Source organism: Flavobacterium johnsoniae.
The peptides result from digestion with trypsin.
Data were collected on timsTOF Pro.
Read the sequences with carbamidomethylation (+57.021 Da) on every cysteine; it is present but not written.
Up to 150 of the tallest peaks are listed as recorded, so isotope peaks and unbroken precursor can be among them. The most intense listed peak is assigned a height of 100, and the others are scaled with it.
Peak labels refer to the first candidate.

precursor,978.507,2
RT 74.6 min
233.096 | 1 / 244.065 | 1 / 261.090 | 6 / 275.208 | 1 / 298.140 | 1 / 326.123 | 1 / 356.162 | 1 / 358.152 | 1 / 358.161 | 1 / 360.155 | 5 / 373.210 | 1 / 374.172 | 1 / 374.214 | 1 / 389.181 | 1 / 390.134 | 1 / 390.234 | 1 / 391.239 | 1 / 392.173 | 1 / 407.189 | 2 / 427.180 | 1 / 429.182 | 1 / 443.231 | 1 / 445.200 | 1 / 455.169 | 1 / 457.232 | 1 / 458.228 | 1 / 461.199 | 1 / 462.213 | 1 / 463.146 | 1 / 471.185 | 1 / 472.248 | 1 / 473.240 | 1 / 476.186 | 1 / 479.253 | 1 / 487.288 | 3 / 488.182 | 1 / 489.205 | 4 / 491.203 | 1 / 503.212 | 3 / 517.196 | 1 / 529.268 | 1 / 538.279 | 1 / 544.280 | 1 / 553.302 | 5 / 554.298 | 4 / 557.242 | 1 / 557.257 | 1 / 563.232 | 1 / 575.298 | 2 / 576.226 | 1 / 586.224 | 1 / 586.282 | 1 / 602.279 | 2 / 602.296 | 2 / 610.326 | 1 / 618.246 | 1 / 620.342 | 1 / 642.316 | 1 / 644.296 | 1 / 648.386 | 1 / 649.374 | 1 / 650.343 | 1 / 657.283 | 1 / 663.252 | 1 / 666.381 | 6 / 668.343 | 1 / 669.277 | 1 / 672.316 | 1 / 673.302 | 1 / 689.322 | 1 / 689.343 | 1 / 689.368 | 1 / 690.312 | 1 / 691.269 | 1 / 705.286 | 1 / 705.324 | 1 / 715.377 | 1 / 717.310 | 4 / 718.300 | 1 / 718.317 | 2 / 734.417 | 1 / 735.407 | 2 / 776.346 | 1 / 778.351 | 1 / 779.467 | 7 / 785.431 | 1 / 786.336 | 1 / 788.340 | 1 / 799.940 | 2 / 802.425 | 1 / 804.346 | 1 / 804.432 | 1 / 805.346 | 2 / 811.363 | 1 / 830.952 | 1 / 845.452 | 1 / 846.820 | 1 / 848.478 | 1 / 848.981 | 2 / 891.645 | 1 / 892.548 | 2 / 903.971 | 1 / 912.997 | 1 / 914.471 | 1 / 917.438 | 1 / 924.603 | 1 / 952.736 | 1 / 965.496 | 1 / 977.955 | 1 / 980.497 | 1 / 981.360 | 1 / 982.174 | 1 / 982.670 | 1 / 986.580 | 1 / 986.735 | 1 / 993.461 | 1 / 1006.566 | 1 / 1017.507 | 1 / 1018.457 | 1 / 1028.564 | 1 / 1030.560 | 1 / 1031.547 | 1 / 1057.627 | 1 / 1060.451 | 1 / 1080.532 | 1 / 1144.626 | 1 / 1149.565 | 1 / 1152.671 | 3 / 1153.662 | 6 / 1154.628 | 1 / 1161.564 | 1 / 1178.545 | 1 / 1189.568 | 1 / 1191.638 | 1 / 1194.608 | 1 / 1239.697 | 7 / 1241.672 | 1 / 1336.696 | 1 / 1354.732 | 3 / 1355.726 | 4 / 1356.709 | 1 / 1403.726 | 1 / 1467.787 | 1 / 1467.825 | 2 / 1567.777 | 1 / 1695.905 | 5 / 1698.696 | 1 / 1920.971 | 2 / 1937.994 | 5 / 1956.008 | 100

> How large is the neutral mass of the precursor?
Result 1954.999 Da; calc: (m/z − 1.00728) × 2.

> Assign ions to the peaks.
{"275.208": "y2 +KK", "390.234": "y3 +D", "553.302": "y4 +Y", "666.381": "y5 +L", "779.467": "y6 +L", "892.548": "y7 +I", "1152.671": "y9 +PY", "1239.697": "y10 +S", "620.342": "y10 2+", "1354.732": "y11 +D", "1467.825": "y12 +L", "734.417": "y12 2+", "1695.905": "y14 +VE", "848.478": "y14 2+", "912.997": "y15 2+ +E", "261.090": "b2 +ME", "360.155": "b3 +V", "489.205": "b4 +E", "602.279": "b5 +L", "717.310": "b6 +D", "804.346": "b7 +S", "1403.726": "b12", "373.210": "y3-NH3", "1336.696": "y11-H2O", "903.971": "y15-H2O 2+", "471.185": "b4-H2O", "786.336": "b7-H2O", "233.096": "a2", "776.346": "a7", "1956.008": "precursor", "358.161": "int. EVE", "407.189": "int. YDK", "457.232": "int. VELD", "487.288": "int. PYIL", "391.239": "y3 M+1", "718.317": "b6 M+1", "848.981": "y14 2+ M+1", "1355.726": "y11 M+1"}

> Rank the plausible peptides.
MEVELDSPYILLYDKK
Probability: 0.99

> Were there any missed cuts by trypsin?
After K15; 1 in total.

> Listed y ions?
y2, y3, y4, y5, y6, y7, y9, y10, y11, y12, y14 and y15.

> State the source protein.
Chaperonin GroEL (groEL, A5FIV1), residues 211 to 226.